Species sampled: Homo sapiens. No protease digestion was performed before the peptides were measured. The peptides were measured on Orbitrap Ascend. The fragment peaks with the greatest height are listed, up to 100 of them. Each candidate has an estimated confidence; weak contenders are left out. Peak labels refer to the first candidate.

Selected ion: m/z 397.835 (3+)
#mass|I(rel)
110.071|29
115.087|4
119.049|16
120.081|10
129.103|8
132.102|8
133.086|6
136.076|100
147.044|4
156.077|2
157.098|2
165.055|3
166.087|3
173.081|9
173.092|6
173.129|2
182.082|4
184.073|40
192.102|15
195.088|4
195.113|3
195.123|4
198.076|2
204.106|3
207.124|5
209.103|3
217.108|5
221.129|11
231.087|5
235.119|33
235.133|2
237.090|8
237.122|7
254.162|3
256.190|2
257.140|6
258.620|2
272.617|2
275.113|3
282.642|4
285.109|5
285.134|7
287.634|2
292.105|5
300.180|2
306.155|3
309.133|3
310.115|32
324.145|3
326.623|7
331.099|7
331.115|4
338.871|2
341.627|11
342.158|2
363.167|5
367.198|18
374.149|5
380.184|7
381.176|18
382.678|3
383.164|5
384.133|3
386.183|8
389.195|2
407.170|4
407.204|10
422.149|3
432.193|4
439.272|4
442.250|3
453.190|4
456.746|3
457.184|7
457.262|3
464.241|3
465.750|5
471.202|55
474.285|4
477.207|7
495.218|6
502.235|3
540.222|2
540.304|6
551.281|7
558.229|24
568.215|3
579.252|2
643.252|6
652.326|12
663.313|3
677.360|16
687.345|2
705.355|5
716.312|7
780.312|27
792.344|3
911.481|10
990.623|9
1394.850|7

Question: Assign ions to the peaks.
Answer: 237.090 -> y2 | 374.149 -> y3 | 471.202 -> y4 | 643.252 -> y6 | 780.312 -> y7 | 173.092 -> y2-CH4SO | 407.204 -> y4-CH4SO | 453.190 -> y4-H2O | 568.215 -> y5-H2O | 579.252 -> y6-CH4SO | 716.312 -> y7-CH4SO | 237.122 -> a2 | 306.155 -> internal-PHA | 310.115 -> internal-HGD | 342.158 -> internal-FHG | 386.183 -> internal-TFH | 407.170 -> internal-HGDP | 457.184 -> internal-FHGD | 110.071 -> imm(H) | 120.081 -> imm(F) | 136.076 -> imm(Y)

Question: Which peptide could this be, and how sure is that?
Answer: YTFHGDPHAM[+15.9949]
Estimated probability: 0.99

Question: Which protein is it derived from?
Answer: DnaJ homolog subfamily B member 1 (DNAJB1, P25685), residues 92 to 101.

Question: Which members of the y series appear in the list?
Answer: y2, y3, y4, y6 and y7.